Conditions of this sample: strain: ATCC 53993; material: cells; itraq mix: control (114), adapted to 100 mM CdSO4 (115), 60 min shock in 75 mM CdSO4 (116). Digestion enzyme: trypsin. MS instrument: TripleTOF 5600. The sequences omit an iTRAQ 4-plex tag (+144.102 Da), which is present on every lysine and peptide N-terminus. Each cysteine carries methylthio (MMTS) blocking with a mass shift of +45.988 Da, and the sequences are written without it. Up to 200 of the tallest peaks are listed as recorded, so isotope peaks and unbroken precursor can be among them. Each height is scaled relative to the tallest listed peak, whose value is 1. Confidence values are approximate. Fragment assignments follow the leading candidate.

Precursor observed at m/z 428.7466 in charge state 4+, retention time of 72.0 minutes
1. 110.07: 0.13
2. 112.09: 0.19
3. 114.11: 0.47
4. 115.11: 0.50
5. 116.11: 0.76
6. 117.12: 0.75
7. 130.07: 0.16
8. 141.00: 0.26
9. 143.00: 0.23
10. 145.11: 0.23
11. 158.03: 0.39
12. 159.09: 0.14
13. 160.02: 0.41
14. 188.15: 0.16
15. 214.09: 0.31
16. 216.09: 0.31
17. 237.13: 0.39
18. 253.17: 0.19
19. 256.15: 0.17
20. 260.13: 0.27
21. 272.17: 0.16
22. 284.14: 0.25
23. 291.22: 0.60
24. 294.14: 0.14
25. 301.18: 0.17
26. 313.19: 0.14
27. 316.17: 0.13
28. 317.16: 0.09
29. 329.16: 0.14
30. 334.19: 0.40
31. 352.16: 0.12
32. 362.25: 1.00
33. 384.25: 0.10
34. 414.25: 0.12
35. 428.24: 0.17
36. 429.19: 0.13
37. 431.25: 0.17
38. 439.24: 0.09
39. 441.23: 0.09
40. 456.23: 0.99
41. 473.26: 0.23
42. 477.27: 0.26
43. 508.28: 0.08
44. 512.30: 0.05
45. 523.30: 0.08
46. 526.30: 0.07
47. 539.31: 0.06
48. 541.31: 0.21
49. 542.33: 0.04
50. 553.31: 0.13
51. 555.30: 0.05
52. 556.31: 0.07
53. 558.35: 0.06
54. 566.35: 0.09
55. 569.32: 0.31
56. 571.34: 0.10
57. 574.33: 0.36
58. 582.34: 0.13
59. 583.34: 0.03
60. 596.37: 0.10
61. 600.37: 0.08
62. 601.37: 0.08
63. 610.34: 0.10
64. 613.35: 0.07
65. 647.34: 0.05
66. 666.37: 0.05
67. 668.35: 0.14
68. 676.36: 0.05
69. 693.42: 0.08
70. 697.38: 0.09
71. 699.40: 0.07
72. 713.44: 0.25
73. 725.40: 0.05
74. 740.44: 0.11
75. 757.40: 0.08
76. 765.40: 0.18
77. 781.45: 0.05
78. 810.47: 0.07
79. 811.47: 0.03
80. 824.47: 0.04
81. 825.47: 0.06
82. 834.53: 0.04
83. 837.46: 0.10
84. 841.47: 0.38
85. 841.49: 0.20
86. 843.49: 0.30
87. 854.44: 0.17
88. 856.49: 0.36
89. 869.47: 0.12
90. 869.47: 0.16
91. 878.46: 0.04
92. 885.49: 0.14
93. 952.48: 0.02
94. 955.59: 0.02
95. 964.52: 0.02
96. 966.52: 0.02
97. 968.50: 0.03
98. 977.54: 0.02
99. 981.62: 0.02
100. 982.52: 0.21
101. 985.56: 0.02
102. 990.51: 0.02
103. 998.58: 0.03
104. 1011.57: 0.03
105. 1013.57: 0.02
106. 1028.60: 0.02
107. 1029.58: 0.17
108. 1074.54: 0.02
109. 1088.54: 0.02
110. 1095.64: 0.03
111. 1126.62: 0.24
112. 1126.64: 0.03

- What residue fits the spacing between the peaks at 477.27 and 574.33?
  The gap comes to 97.06. The residue that fits is proline (P), residue mass 97.05.

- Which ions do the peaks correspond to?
  114.11: reporter ion, 115.11: reporter ion, 116.11: reporter ion, 117.12: reporter ion, 159.09: W immonium, 237.13: b3++, 260.13: b1+, 291.22: y1+, 317.16: b2+, 362.25: y2+, 456.23: b3-NH3+, 473.26: b3+, 477.27: y3+, 555.30: y8-NH3++, 556.31: y4-H2O+, 569.32: b4-NH3+, 574.33: y4+, 666.37: b5-NH3+, 765.40: internal-PWLRPD, 841.47: a6+, 856.49: parent++, 869.47: b6+, 1011.57: y7-H2O+, 1029.58: y7+, 1126.64: y8+

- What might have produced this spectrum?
  DGRLPWLRPDAK (0.99)

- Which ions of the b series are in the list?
  b1, b2, b3 and b6.

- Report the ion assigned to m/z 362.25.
  For m/z 362.25, the assignment is y2+: the last 2 residues (AK), charge 1+.